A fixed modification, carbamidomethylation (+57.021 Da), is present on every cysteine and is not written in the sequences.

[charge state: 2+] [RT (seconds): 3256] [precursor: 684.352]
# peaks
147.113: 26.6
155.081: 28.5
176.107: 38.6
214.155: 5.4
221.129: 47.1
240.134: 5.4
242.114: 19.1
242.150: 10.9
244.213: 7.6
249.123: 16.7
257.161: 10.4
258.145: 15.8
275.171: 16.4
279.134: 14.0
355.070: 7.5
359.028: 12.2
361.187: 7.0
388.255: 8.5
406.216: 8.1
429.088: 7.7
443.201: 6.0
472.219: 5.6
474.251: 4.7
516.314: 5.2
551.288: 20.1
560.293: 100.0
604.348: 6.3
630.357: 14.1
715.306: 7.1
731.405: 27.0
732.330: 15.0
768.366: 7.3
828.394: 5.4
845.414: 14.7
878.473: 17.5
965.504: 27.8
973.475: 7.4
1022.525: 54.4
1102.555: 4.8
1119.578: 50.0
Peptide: FTPGSFTNQIQK (99%)
Calculated monoisotopic mass: 1366.6881 Da
Intensity explained: 75%
Protein match: Small ribosomal subunit protein uS2 (EHI_081410, C4M5A0)
Species: Entamoeba histolytica
Fragment matches: 147.113 = y1, 155.081 = internal PG, 214.155 = internal QI-CO, 221.129 = a2, 242.114 = internal PGS, 242.150 = internal QI, 249.123 = b2, 257.161 = y2-H2O, 258.145 = y2-NH3, 275.171 = y2, 388.255 = y3, 472.219 = b5-H2O, 474.251 = y8-H2O 2+, 516.314 = y4, 551.288 = y10-H2O 2+, 560.293 = y10 2+, 630.357 = y5, 731.405 = y6, 878.473 = y7, 965.504 = y8, 1022.525 = y9, 1102.555 = y10-NH3, 1119.578 = y10

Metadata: The specimen is from Entamoeba histolytica HM-1:IMSS. Sample details: strain: HM-1:IMSS; material: trophozoites; genotype: HA-EhRacM overexpression; treatment: DSP crosslinking; medium: BIS medium; extract: anti-HA co-immunoprecipitation eluate. enzyme=trypsin. Instrument used: Orbitrap Fusion Lumos.